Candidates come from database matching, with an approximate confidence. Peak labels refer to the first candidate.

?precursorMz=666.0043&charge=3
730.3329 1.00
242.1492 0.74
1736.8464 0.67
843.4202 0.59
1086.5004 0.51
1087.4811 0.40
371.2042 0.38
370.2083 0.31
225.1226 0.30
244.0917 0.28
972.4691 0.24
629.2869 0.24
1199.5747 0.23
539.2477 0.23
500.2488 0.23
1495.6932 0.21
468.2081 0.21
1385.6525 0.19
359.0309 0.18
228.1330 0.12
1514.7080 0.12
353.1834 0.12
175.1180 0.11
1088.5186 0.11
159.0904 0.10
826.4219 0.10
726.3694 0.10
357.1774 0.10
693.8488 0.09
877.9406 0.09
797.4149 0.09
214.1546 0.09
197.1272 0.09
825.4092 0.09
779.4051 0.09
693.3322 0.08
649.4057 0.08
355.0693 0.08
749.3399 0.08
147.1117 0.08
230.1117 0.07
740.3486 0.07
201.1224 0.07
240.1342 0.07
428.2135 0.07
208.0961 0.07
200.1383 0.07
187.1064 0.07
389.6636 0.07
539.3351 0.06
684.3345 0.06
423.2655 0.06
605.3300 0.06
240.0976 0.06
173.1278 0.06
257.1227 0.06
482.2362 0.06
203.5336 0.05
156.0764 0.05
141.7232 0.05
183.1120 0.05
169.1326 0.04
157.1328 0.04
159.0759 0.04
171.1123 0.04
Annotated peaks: y1 = 147.1117 | y3 = 371.2042 | y4 = 500.2488 | y5 = 629.2869 | y6 = 730.3329 | y7 = 843.4202 | y8 = 972.4691 | y9 = 1086.5004 | y10 = 1199.5747 | y12 = 1385.6525 | y12^2 = 693.3322 | y15^2 = 877.9406 | b2 = 242.1492 | b3 = 370.2083 | b6 = 726.3694 | b7 = 797.4149 | y4-H2O = 482.2362 | y7-H2O = 825.4092 | y12-H2O^2 = 684.3345 | y13-H2O = 1495.6932 | y15-H2O = 1736.8464 | b2-NH3 = 225.1226 | b3-NH3 = 353.1834 | b7-H2O = 779.4051 | a2 = 214.1546 | int(LN-CO) = 200.1383 | int(LN) = 228.1330 | int(QD) = 244.0917 | int(QQ) = 257.1227 | int(LQD) = 357.1774 | int(LQDA) = 428.2135
Possible identities:
1. LQQLQDALNELTEEHSK, probability 0.99
Mods: none
Formula: C84H138N24O32
Theoretical neutral mass: 1994.9909 Da
Share of listed intensity explained: 70%
Cleavages seen: 13 of 16
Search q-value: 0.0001
Protein match: Nuclear mitotic apparatus protein 1 (NUMA1, Q14980)
Protein's organism: Homo sapiens
Order taken from the database: L1-Q2, L4-Q5, H15-S16

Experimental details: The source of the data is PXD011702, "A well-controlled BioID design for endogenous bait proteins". The biological material was derived from Homo sapiens. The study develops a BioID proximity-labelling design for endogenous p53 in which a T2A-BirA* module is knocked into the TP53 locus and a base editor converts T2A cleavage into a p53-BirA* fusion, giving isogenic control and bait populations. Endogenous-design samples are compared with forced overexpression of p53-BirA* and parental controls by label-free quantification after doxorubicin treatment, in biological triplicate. The sample: strain: HCT116; material: cells; treatment: doxorubicin and biotin; dose: doxorubicin 1 µM; biotin 50 µM; time: 24 h; medium: McCoy's 5A with dialyzed FBS; extract: streptavidin enrichment of biotinylated proteins. Protease for the digest: trypsin. The peptides were measured on Q Exactive. Charge deconvolution was applied to those fragments whose charge was readable.